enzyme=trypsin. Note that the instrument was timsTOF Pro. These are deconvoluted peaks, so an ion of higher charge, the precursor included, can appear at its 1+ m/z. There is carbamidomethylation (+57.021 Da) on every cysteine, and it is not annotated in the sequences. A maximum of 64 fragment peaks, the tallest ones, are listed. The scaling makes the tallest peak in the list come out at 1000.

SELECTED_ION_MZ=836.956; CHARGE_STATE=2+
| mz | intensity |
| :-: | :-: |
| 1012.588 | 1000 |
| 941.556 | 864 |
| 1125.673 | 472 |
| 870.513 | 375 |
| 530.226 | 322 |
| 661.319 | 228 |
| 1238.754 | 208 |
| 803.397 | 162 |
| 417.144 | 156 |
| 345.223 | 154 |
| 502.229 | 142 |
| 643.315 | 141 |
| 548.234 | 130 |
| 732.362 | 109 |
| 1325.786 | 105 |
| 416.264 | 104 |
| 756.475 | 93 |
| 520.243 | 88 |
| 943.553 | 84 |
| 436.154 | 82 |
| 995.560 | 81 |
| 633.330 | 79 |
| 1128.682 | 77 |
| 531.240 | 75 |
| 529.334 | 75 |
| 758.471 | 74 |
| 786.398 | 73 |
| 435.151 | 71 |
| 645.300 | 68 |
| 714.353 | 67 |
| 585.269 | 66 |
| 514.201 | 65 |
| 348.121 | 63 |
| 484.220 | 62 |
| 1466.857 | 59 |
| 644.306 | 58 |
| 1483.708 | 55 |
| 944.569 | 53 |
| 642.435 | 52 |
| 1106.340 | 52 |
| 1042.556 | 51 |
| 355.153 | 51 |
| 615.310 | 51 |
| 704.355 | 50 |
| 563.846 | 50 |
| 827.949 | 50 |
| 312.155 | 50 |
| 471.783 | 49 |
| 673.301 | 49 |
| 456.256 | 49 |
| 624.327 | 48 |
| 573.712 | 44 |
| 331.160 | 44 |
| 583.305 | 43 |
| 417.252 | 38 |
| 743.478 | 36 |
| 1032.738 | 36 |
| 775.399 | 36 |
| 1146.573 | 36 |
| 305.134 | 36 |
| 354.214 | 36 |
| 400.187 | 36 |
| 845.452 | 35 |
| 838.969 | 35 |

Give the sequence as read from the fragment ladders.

The precursor ion (m/z 836.956, charge 2+) has a neutral mass of 1671.897 Da.

y series, reading in from the C-terminus, initial value water plus a proton (19.018):
y? 345.223: +326.205 = a gap, left open
y? 416.264: +71.041 = A
y? 642.435: +226.171 = possibly L/I + L/I
y? 756.475: +114.040 = N
y? 870.513: +114.038 = N
y? 941.556: +71.043 = A
y? 1012.588: +71.032 = A
y? 1125.673: +113.085 = L/I
y? 1238.754: +113.081 = L/I
y? 1325.786: +87.032 = S
Gap between the last y ion and the whole peptide (MH+): 347.12 = a gap, left open

b series | from N-terminus | start H+ (1.007):
b? 348.121: +347.114 = a gap, left open
b? 435.151: +87.030 = S
b? 548.234: +113.083 = L/I
b? 661.319: +113.085 = L/I
b? 732.362: +71.043 = A
b? 803.397: +71.035 = A

Together the steps give [gap 347.114]SLLAANN[gap 226.171]A[gap 326.205], with each open stretch written as its mass. I and L are not distinguished.

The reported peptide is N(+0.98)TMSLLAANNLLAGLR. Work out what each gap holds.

N(+0.98)TM accounts for the 347.114 gap (calc. 347.115).
LL accounts for the 226.171 gap (calc. 226.168).
GLR accounts for the 326.205 gap (calc. 326.207).
Peptide mass: 1671.898 Da (calculated).

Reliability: confident, 98%
Explained peaks: 345.223 (y3) | 348.121 (b3) | 416.264 (y4) | 417.144 (b4-H2O) | 435.151 (b4) | 520.243 (a5) | 530.226 (b5-H2O) | 548.234 (b5) | 633.330 (a6) | 642.435 (y6) | 643.315 (b6-H2O) | 644.306 (b6-NH3) | 661.319 (b6) | 714.353 (b7-H2O) | 732.362 (b7) | 756.475 (y7) | 775.399 (a8) | 803.397 (b8) | 827.949 (prec-H2O^2) | 870.513 (y8) | 941.556 (y9) | 995.560 (y10-NH3) | 1012.588 (y10) | 1125.673 (y11) | 1238.754 (y12) | 1325.786 (y13)